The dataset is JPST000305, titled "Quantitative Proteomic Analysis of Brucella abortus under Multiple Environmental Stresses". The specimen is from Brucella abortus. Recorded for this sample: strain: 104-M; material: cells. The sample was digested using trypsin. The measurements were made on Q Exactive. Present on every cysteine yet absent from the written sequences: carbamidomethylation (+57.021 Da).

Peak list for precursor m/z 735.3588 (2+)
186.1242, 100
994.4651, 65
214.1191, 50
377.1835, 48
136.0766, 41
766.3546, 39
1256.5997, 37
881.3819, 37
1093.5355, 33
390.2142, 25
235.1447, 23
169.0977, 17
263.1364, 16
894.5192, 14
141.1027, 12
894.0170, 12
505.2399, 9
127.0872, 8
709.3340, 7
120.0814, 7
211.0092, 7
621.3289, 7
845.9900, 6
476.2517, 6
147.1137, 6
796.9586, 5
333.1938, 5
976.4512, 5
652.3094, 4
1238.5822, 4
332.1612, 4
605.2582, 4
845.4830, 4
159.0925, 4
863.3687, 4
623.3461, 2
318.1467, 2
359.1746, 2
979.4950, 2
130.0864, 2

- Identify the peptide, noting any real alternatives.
  * NVYVLDGGFDGWK (99%)

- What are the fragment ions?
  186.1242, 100 [a2]
994.4651, 65 [y9]
214.1191, 50 [b2]
377.1835, 48 [b3]
136.0766, 41 [imm(Y)]
766.3546, 39 [y7]
1256.5997, 37 [y11]
881.3819, 37 [y8]
1093.5355, 33 [y10]
390.2142, 25 [y3]
235.1447, 23 [unknown]
169.0977, 17 [unknown]
263.1364, 16 [unknown]
894.5192, 14 [unknown]
141.1027, 12 [unknown]
894.0170, 12 [unknown]
505.2399, 9 [y4]
127.0872, 8 [unknown]
709.3340, 7 [y6]
120.0814, 7 [imm(F)]
211.0092, 7 [unknown]
621.3289, 7 [unknown]
845.9900, 6 [unknown]
476.2517, 6 [b4]
147.1137, 6 [y1]
796.9586, 5 [unknown]
333.1938, 5 [y2]
976.4512, 5 [y9-H2O]
652.3094, 4 [y5]
1238.5822, 4 [y11-H2O]
332.1612, 4 [unknown]
605.2582, 4 [unknown]
845.4830, 4 [unknown]
159.0925, 4 [imm(W)]
863.3687, 4 [y8-H2O]
623.3461, 2 [unknown]
318.1467, 2 [unknown]
359.1746, 2 [b3-H2O]
979.4950, 2 [unknown]
130.0864, 2 [y1-NH3]